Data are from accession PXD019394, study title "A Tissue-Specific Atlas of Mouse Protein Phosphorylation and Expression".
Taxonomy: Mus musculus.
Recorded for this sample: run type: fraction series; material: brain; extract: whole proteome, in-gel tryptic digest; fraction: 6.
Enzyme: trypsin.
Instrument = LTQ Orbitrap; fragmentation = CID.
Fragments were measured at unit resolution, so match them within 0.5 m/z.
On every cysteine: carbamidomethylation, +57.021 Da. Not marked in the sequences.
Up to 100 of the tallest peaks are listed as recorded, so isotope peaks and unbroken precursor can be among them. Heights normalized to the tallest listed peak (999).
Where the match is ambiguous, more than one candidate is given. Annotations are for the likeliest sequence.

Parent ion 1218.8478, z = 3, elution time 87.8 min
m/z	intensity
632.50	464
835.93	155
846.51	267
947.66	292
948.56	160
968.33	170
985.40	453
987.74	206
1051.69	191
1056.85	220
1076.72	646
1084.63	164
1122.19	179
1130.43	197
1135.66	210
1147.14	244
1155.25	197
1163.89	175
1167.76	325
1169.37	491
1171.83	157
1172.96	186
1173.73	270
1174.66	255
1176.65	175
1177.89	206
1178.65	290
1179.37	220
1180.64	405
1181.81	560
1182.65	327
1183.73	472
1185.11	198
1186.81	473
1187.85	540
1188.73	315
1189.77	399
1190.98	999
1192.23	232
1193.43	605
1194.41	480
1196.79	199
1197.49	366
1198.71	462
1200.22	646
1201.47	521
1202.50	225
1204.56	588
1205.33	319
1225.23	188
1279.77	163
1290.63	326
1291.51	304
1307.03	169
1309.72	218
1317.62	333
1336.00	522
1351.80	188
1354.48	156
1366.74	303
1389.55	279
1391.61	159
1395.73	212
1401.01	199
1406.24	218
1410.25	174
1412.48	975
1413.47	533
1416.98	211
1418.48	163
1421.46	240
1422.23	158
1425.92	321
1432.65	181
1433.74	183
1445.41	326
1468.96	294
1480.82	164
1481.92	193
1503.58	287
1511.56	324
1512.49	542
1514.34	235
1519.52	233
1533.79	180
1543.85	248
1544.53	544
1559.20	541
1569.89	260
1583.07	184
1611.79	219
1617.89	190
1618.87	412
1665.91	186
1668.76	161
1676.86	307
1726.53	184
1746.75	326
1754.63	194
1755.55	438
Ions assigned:
- y6, 632.50
- y8, 846.51
- y9, 947.66
- y11, 1204.56
- y12, 1317.62
- y14, 1618.87
- y19^2+, 1122.19
- y20^2+, 1179.37
- y23^2+, 1336.00
- b9, 985.40
- b13, 1412.48
- b15, 1611.79
- b16, 1726.53
- b20^2+, 1169.37
- b23^2+, 1354.48
- b26^2+, 1512.49
- b27^2+, 1569.89
- b29^2+, 1676.86
- y10 or b19^2+, 1076.72
- y9 13C, 948.56
- b13 13C, 1413.47
Leading candidate: CMATYGEGDPTDNAQDFYDWLQETDVDLTGVK (confident, 99%)
Calculated mass: 3653.5450 Da
Precursor error: -6.4 ppm
Cleavages seen: 13 of 31
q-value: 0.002
Cleavage: one end was not made by the enzyme
Order taken from the database: C1-D9, P10-D12, A14-Q15, F17-Y18, D19-W20, Q22-E23, D25-V26, L28-T29, G30-K32